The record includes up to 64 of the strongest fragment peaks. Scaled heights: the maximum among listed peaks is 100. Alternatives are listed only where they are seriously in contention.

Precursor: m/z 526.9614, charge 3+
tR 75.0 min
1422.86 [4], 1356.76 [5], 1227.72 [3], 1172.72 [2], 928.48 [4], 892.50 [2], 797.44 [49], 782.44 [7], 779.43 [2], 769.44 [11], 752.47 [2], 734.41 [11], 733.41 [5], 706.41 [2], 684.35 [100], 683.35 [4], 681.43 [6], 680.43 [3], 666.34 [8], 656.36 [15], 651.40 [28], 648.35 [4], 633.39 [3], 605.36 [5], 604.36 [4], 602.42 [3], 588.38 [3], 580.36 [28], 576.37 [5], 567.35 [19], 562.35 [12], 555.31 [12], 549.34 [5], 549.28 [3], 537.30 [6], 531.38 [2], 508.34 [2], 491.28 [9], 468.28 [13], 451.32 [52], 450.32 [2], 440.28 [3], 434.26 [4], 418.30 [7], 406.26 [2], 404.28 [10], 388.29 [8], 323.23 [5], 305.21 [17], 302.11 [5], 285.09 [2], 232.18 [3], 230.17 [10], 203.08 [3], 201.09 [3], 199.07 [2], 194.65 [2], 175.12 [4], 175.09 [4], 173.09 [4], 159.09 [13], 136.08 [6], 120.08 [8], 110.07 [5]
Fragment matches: 451.32 = y1; 580.36 = y2; 651.40 = y3; 782.44 = y4; 468.28 = b1; 555.31 = b2; 684.35 = b3; 797.44 = b4; 928.48 = b5; 562.35 = y2-H2O; 633.39 = y3-H2O; 537.30 = b2-H2O; 666.34 = b3-H2O; 779.43 = b4-H2O; 440.28 = a1; 656.36 = a3; 769.44 = a4; 173.09 = internal AE-CO; 175.09 = internal MA-CO; 201.09 = internal AE; 203.08 = internal MA; 136.08 = imm(Y); 305.21 = whole tag
Peptide: [TMTpro]-YSEIMAEK[TMTpro]
Reliability: near certain
Modifications: a TMTpro tag on the N-terminus and a TMTpro tag on K8 | Elemental formula: C58[13C]14H117N11[15N]4O21S | Precursor mass error: +0.2 ppm | Intensity explained: 65% | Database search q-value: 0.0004 | Measured neutral mass: 1577.862 Da | Order taken from the database: none

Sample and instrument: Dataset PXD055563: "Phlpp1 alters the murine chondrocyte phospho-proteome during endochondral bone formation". This one is from Mus musculus. Recorded for this sample: material: chondrocytes; extract: total protein (unenriched); fraction: 03. The proteins underwent trypsin digestion. Source instrument: Orbitrap Fusion Lumos.